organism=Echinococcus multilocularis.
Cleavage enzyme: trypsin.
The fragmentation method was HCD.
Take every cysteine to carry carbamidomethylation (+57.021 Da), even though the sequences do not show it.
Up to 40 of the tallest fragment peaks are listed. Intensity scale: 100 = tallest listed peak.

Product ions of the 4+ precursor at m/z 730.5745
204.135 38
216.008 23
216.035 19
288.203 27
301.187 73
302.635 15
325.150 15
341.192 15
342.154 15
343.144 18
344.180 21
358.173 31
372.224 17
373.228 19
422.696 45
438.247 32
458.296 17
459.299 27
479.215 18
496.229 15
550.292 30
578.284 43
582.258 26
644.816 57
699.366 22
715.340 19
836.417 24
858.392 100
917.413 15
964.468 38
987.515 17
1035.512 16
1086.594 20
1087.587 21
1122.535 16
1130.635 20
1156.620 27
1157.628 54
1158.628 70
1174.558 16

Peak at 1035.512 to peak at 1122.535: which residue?
A residue mass of 87.032, that of serine (S), matches the observed gap of 87.023.

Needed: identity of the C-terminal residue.
Residue: lysine (K).

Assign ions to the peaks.
y2 204.135
y3 341.192
b3 342.154
b6²⁺ 358.173
b7²⁺ 422.696
y4 438.247
b4 479.215
b8²⁺ 496.229
a5 550.292
b5 578.284
b10²⁺ 582.258
y6 699.366
b6 715.340
y7 836.417
y9 964.468
y10 1035.512
y11 1122.535

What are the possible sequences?
HGFHVHEFGDTTNGCTSAGAHFNPHGK
Reliability: 0.99

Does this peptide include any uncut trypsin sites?
Zero.